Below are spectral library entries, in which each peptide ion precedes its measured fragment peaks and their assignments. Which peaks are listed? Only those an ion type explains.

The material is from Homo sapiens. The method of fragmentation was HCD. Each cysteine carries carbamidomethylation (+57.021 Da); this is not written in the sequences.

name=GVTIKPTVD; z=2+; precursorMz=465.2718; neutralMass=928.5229
m/z abundance label
116.036 2 y1-H2O
129.104 100 a2
134.047 23 y1
157.099 25 b2
171.115 1 internal-PT-CO
181.100 4 internal-PT-H2O
187.147 25 internal-TI-CO
197.132 1 internal-TI-H2O
199.111 9 internal-PT
201.126 3 internal-VT
215.142 6 internal-TI
226.158 5 internal-KP
233.117 8 y2
240.138 10 b3-H2O
242.191 1 internal-IK
258.148 11 b3
280.169 5 internal-PTV-H2O
298.180 6 internal-PTV
327.208 4 internal-KPT
343.238 5 a4
353.224 8 b4-H2O
371.234 4 b4
413.206 1 y4-H2O
426.278 10 internal-KPTV
431.220 48 y4
456.268 1 precursor-H2O²⁺
559.315 44 y5
672.402 11 y6
679.422 9 b7-H2O
697.435 12 b7
755.446 2 y7-H2O
773.451 32 y7
778.492 4 b8-H2O
796.506 4 b8
END
Reliability: high, 99%